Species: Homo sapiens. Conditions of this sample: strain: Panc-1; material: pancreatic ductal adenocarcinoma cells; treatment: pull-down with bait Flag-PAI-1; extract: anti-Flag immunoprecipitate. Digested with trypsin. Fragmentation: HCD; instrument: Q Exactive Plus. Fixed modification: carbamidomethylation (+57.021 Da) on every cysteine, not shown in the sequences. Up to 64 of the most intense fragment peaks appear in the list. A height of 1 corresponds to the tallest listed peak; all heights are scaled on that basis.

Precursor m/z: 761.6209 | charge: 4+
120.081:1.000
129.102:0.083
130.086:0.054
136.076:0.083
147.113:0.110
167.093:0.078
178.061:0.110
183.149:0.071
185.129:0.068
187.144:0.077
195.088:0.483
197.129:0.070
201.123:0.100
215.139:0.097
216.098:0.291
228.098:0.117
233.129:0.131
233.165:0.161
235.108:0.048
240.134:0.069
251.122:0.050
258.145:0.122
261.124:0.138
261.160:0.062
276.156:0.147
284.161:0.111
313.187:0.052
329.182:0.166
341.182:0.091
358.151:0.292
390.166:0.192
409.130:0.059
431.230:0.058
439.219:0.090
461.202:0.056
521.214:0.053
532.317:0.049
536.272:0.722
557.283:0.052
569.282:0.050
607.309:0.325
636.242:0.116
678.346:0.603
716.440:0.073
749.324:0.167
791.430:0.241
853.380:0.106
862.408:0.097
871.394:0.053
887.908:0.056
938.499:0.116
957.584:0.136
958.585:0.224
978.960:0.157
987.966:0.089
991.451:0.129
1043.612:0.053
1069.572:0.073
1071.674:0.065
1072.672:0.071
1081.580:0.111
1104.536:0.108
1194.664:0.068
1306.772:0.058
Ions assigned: 147.11 (y1 +K), 276.16 (y2 +E), 439.22 (y3 +Y), 536.27 (y4 +P), 607.31 (y5 +A), 678.35 (y6 +A), 791.43 (y7 +I), 938.50 (y8 +F), 195.09 (b2 +GH), 358.15 (b3 +Y), 521.21 (b4 +Y), 636.24 (b5 +D), 749.32 (b6 +I), 862.41 (b7 +L), 991.45 (b8 +E), 1104.54 (b9 +L), 887.91 (b15²⁺), 987.97 (b17²⁺ +LS), 129.10 (y1-H2O), 130.09 (y1-NH3), 258.15 (y2-H2O), 978.96 (b17-H2O²⁺), 167.09 (a2), 185.13 (internal IA), 187.14 (internal TL-CO), 197.13 (internal TL-H2O), 201.12 (internal LS), 215.14 (internal TL), 233.13 (internal PY-CO), 233.17 (internal FI-CO), 240.13 (internal AAP), 261.12 (internal PY), 261.16 (internal FI), 390.17 (internal PYE), 461.20 (internal APYE), 120.08 (imm. F), 136.08 (imm. Y)
Top candidate: GHYYDILELPYHGDTLSMFIAAPYEK (prob. 0.99)
Calculated monoisotopic mass: 3042.4473 Da
Precursor mass error: +2.3 ppm
Matched intensity: 73%
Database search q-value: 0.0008
Source protein: Plasminogen activator inhibitor 1 (SERPINE1, P05121)
Residues: 241-266
Neutral mass: 3042.454 Da
Peptide ends: one end was not made by the enzyme
Residues whose order the peaks leave open: G1-H2, P10-T15, L16-S17